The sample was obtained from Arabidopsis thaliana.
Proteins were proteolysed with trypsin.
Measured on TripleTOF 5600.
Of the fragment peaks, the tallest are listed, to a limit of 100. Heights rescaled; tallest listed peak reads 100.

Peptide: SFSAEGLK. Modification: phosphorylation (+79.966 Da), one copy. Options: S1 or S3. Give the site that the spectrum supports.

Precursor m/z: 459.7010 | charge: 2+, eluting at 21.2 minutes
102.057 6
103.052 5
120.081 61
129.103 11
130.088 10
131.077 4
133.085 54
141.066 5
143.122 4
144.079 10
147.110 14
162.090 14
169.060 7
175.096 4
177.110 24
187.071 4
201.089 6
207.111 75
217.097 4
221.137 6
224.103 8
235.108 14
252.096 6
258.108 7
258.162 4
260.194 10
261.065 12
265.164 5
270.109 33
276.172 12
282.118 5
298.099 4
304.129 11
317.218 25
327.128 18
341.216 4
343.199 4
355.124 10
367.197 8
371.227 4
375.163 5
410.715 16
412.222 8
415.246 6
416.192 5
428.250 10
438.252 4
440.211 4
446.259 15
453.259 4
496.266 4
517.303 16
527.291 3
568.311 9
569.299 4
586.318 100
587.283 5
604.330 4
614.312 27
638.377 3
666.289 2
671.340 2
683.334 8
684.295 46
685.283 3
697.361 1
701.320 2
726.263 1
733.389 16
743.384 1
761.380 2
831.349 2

There is a fit between b2 at 235.108, y7++ at 416.192 and y6 at 684.295 and S3, and none between b2 at 235.108, y7++ at 416.192 and y6 at 684.295 and S1. S3 carries the modification: SFS(+79.97)AEGLK.

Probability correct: 0.99
Peak annotations: 120.081: imm. F, 129.103: y1-H2O, 130.088: y1-NH3, 147.110: y1, 169.060: internal EG-H2O, 187.071: internal EG, 207.111: a2, 217.097: b2-H2O, 235.108: b2, 258.108: internal AEG, 260.194: y2, 304.129: b3-H3PO4, 317.218: y3, 367.197: y7-H3PO4++, 375.163: b4-H3PO4, 410.715: precursor-H3PO4++, 416.192: y7++, 428.250: y4-H2O, 446.259: y4, 517.303: y5, 586.318: y6-H3PO4, 666.289: y6-H2O, 684.295: y6, 733.389: y7-H3PO4, 831.349: y7